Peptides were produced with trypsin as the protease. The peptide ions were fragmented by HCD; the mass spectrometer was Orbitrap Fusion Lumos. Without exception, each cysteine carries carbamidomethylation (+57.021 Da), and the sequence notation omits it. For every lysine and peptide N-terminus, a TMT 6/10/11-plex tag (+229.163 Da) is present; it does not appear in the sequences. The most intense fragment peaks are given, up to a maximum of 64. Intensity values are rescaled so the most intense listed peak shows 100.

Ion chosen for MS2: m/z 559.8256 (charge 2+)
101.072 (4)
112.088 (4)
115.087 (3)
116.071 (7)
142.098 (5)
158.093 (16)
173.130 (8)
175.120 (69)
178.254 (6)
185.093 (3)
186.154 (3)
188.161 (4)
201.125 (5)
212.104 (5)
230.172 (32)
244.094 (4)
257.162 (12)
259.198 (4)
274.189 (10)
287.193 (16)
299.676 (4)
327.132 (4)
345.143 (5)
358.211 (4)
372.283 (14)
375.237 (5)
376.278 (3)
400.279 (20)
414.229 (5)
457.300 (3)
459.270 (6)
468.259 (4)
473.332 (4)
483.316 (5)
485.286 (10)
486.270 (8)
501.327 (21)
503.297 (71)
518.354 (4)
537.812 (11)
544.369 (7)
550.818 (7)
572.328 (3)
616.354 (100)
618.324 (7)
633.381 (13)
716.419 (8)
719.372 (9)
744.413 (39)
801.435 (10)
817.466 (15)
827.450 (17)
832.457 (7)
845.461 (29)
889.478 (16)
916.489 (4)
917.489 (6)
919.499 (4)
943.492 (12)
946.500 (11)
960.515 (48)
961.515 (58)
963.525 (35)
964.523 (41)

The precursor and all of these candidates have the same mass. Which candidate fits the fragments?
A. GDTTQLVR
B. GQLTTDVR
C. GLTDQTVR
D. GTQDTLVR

C.

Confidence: high
Peak annotations: y1+ 175.120; y2+ 274.189; y3+ 375.237; y4+ 503.297; y5+ 618.324; y6+ 719.372; y7+ 832.457; b1+ 287.193; b2+ 400.279; b3+ 501.327; b4+ 616.354; b5+ 744.413; b6+ 845.461; y1-NH3+ 158.093; y2-NH3+ 257.162; y3-NH3+ 358.211; y4-H2O+ 485.286; y4-NH3+ 486.270; b3-H2O+ 483.316; b6-H2O+ 827.450; a1+ 259.198; a2+ 372.283; a3+ 473.332; a5+ 716.419; a6+ 817.466; precursor-H2O++ 550.818; internal-TV-CO 173.130; internal-TV 201.125; internal-DQ 244.094; internal-TDQ-H2O 327.132; internal-TDQ 345.143; imm. Q 101.072; imm. R-NH3 112.088; tag ion 230.172